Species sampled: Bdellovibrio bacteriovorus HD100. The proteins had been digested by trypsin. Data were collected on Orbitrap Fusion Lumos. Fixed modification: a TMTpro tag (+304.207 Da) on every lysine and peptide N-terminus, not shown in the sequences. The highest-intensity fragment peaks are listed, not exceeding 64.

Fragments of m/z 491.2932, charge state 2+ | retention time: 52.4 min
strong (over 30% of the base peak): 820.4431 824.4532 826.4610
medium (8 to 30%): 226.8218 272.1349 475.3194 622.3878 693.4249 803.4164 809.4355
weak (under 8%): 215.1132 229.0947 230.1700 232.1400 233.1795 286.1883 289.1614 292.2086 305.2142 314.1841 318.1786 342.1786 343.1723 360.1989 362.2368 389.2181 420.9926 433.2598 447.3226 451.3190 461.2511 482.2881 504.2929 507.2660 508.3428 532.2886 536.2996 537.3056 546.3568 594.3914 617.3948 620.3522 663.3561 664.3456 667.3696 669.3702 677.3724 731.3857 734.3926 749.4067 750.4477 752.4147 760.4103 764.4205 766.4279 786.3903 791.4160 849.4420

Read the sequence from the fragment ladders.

In neutral form, the 2+ precursor at m/z 491.2932 has a mass of 980.572 Da.

y series | from C-terminus | start H2O + H+ (19.018):
y2 232.1400: +213.1222 = a mass that would fit G + R, or N + V
y3 289.1614: +57.0214 = G
y4 360.1989: +71.0375 = A
y5 507.2660: +147.0671 = F
y6 620.3522: +113.0862 = L/I
How far from the last y ion to MH+? 361.23 = G with the terminal +304.21

Stepping through the b ions from the N-terminus, beginning from a proton (1.007):
b1 362.2368: +361.2295 = G with the terminal +304.21
b2 475.3194: +113.0826 = L/I
b3 622.3878: +147.0684 = F
b4 693.4249: +71.0371 = A
b5 750.4477: +57.0228 = G
(MH+ - H2O) less the final b ion: 213.12 = a mass that would fit G + R, or N + V

Sequence with mass gaps: GLFAG<213.1222>. L is written for L/I.

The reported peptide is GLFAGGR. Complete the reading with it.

213.1222 Da is GR, whose residues add up to 213.123.
Peptide mass: 980.573 Da (calculated).

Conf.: 99%
Marked peaks: 232.1400 y2, 289.1614 y3, 360.1989 y4, 507.2660 y5, 620.3522 y6, 362.2368 b1, 475.3194 b2, 622.3878 b3, 693.4249 b4, 750.4477 b5, 215.1132 y2-17, 272.1349 y3-17, 343.1723 y4-17, 447.3226 a2, 594.3914 a3, 482.2881 precursor-18^2, 389.2181 int(LFAG), 305.2142 tag ion